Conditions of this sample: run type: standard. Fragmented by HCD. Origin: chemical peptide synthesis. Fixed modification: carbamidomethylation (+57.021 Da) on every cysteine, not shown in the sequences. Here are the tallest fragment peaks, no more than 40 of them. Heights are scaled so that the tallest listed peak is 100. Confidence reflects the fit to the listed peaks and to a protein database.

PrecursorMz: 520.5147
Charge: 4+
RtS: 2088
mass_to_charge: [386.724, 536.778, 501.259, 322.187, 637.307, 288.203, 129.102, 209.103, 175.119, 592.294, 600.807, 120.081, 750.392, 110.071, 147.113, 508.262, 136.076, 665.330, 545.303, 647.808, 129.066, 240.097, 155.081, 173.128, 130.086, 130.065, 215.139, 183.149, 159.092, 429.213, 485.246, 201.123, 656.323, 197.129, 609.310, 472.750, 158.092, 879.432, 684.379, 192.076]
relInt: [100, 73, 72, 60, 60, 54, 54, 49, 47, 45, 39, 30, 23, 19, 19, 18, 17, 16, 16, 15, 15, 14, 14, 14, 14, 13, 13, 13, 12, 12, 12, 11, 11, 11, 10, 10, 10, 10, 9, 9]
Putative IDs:
#1 AHLWELEQAGGDARQELR [99%]
Mods: none
Formula: C89H139N29O29
Mass error: +0.2 ppm
Annotation:
110.071,immonium H
129.066,internal-AG
158.092,y1-NH3
159.092,immonium W
175.119,y1
209.103,b2
288.203,y2
322.187,b3
386.724,y6^2
429.213,internal-LWE
472.750,y8^2
485.246,internal-ARQE
501.259,y9^2
508.262,b4
536.778,y10^2
545.303,y4
592.294,y11-NH3^2
600.807,y11^2
609.310,a5
637.307,b5
656.323,y12-H2O^2
665.330,y12^2
684.379,y5-NH3
750.392,b6
879.432,b7